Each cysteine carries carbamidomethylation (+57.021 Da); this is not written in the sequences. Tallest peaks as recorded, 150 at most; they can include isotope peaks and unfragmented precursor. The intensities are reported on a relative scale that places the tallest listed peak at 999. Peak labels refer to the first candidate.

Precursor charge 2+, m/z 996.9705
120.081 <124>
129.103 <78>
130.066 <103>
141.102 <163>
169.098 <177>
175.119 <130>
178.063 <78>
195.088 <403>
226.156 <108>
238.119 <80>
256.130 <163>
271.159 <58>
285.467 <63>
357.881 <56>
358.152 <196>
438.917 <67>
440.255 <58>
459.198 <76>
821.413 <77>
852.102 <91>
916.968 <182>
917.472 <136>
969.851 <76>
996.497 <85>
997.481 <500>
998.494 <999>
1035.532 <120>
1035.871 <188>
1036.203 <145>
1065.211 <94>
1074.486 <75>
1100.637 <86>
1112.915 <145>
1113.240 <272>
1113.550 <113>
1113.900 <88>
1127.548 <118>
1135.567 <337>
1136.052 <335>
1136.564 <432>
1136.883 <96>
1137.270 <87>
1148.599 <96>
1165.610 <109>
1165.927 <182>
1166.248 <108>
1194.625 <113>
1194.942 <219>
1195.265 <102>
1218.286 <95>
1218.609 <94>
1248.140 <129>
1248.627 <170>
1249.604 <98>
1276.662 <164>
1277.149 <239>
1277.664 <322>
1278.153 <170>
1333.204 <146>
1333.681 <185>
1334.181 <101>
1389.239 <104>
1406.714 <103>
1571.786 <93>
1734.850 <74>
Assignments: 175.12 y1+, 821.41 y7+, 1148.60 y10+, 195.09 b2+, 358.15 b3+, 459.20 b4+, 1571.79 y15-CH4SO+, 1734.85 y16-CH4SO+
Possible identities:
1. GHYTEGAELVDSVM(+15.99)DVVR | 0.90
Mods: oxidation on M14
Formula: C84H133N23O31S
Monoisotopic mass: 1991.9259 Da
Error: +0.3 ppm
Intensity explained: 11%
Bonds covered: 6 of 17
Order not shown by the fragments: G1-H2, E5-E8, L9-D11, S12-V17

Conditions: Digestion enzyme: trypsin. Instrument | Q Exactive HF.